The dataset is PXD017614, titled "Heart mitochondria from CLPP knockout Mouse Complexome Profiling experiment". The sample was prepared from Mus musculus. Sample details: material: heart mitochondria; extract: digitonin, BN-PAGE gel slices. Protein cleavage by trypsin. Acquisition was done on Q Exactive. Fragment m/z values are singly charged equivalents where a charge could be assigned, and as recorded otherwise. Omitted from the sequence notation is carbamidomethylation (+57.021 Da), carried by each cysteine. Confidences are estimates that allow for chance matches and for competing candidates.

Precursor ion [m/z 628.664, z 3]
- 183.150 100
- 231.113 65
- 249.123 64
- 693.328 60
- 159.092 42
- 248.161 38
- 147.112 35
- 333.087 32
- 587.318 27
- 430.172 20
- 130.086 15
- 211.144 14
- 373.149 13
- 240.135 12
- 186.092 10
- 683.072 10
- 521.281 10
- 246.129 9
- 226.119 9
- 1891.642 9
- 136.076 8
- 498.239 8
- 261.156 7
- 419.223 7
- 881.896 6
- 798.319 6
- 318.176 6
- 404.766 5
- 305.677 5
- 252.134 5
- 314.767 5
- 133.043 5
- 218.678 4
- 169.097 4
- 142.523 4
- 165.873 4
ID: PIWYVGRDPAAAPATGNK - very likely, 90%
Modifications: none | Elemental formula: C86H130N24O24 | Calculated mass: 1882.9690 Da | Intensity explained: 41% | Cleavages seen: 6 of 17 | Protein match: 2-oxoglutarate dehydrogenase-like, mitochondrial (Ogdhl, E9Q7L0) | Organism: Mus musculus
Fragment annotation: a(2) (183.150), W immonium (159.092), y(1) (147.112), y(6) (587.318), y(1)-NH3 (130.086), b(2) (211.144), int PAA (240.135), Y immonium (136.076), y(11)-NH3++ (498.239), y(2) (261.156), y(4) (419.223), y(3) (318.176)